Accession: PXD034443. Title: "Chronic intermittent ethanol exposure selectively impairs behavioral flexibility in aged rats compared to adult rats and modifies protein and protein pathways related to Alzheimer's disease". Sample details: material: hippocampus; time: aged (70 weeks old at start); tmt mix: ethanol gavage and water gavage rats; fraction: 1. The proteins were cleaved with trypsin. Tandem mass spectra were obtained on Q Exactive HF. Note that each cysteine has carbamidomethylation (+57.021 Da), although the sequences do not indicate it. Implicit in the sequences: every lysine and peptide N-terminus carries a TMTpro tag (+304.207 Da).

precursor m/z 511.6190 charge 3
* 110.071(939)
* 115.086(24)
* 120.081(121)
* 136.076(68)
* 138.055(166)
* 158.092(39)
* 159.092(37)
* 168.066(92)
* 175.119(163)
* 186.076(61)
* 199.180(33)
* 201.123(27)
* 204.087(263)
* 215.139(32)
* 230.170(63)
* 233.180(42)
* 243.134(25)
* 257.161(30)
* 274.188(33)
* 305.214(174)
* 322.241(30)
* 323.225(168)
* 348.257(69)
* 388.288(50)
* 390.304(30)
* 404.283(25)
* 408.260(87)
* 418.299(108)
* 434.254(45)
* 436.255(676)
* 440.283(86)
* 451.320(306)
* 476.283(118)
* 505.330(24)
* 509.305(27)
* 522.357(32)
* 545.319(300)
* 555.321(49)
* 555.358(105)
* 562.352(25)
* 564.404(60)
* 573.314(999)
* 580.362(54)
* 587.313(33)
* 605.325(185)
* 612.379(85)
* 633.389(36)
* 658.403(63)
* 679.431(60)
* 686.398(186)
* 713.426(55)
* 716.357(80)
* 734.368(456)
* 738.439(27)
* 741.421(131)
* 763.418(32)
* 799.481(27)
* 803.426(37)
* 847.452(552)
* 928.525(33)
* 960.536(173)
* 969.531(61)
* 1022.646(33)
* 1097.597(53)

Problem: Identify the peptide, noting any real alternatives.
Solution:
1. MHLLEETTVR | 0.99

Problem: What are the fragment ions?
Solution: 175.119 is y1 | 274.188 is y2 | 476.283 is y4 | 605.325 is y5 | 734.368 is y6 | 847.452 is y7 | 960.536 is y8 | 1097.597 is y9 | 436.255 is b1 | 573.314 is b2 | 686.398 is b3 | 799.481 is b4 | 928.525 is b5 | 158.092 is y1-NH3 | 257.161 is y2-NH3 | 587.313 is y5-H2O | 716.357 is y6-H2O | 408.260 is a1 | 545.319 is a2 | 658.403 is a3 | 201.123 is int TV | 215.139 is int LE-CO | 243.134 is int LE | 110.071 is imm. H | 305.214 is tag ion